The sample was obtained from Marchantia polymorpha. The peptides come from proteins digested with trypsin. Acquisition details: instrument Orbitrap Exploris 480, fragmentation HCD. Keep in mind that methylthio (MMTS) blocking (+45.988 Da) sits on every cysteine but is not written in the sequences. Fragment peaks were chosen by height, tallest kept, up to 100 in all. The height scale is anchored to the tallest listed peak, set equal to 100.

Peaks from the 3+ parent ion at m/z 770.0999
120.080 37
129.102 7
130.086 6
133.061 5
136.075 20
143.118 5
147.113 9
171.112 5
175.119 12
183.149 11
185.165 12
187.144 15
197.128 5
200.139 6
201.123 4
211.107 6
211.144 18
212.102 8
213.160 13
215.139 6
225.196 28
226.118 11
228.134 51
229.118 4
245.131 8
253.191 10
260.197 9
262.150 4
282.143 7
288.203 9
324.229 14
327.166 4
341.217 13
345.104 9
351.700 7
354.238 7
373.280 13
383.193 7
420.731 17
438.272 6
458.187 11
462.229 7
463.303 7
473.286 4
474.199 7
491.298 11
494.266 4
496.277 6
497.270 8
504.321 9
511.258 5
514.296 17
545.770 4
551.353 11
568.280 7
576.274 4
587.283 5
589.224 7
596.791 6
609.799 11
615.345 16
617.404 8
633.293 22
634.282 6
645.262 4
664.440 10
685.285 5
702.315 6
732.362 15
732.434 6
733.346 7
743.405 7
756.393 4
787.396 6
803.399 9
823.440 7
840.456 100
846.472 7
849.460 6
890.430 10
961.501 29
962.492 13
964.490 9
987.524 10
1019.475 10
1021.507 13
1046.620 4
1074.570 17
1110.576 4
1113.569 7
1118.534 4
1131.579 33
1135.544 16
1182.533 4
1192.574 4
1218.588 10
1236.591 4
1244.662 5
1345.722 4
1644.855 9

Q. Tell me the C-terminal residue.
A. Arginine, i.e. R.

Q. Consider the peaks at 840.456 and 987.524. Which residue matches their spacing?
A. Here the gap is 147.068, a match for phenylalanine (F) with its residue mass of 147.068.

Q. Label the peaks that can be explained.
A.
175.119: y1 +R
288.203: y2 +L
514.296: y4 +PE
615.345: y5 +T
743.405: y6 +Q
840.456: y7 +P
420.731: y7(2+)
987.524: y8 +F
494.266: y8(2+)
1131.579: y10 +GS
1244.662: y11 +I
1644.855: y15
228.134: b2 +LN
341.217: b3 +L
438.272: b4 +P
551.353: b5 +I
664.440: b6 +L
497.270: y4-NH3
1113.569: y10-H2O
211.107: b2-NH3
1046.620: b10-H2O
200.139: a2
324.229: internal LPI
327.166: internal PQT
120.080: F immonium

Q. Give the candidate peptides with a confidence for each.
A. LNLPILPTTTIGSFPQTPELR
Conf.: 99%

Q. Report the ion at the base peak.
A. The ion at m/z 840.456 is y7, corresponding to the last 7 residues (PQTPELR), charge 1+.